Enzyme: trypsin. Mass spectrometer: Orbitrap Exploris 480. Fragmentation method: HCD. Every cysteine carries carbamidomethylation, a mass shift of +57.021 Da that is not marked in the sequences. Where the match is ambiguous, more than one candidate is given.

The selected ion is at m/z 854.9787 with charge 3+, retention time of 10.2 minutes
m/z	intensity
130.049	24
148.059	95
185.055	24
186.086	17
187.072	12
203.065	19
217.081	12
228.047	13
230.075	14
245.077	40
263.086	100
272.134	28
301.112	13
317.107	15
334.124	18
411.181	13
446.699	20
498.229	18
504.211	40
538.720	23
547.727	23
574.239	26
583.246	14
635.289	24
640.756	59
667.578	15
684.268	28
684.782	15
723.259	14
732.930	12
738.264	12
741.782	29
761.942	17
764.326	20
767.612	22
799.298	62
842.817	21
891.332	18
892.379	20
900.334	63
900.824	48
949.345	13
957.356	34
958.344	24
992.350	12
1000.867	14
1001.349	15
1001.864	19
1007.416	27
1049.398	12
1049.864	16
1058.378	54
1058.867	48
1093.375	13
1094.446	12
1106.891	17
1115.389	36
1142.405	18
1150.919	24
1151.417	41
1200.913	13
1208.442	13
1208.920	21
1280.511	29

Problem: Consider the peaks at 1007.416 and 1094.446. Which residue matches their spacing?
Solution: Observed difference: 87.030. Matching residue: serine (S). Residue mass: 87.032.

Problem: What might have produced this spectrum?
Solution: DRPEHEGADSADSDDSDNSDNADE
Estimated confidence: very strong, 99%

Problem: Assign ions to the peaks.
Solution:
y1-H2O 130.049
y1 148.059
int(DS-H2O) 185.055
int(NA) 186.086
int(EG) 187.072
int(DS) 203.065
int(DN) 230.075
y2-H2O 245.077
y2 263.086
b2 272.134
int(DNA) 301.112
int(SDN) 317.107
y3 334.124
b7^2 411.181
b8^2 446.699
b4 498.229
b9^2 504.211
b10-H2O^2 538.720
b10^2 547.727
b11-H2O^2 574.239
b11^2 583.246
b5 635.289
b12^2 640.756
b13^2 684.268
b14^2 741.782
b6 764.326
b15^2 799.298
b16^2 842.817
b17-H2O^2 891.332
b8 892.379
b17^2 900.334
b18^2 957.356
b19-NH3^2 992.350
b19^2 1000.867
b9 1007.416
b20-NH3^2 1049.864
b20^2 1058.378
b10 1094.446
b21-NH3^2 1106.891
b21^2 1115.389
b22-NH3^2 1142.405
b22^2 1150.919
b22^2+i 1151.417
b23^2 1208.442
b12 1280.511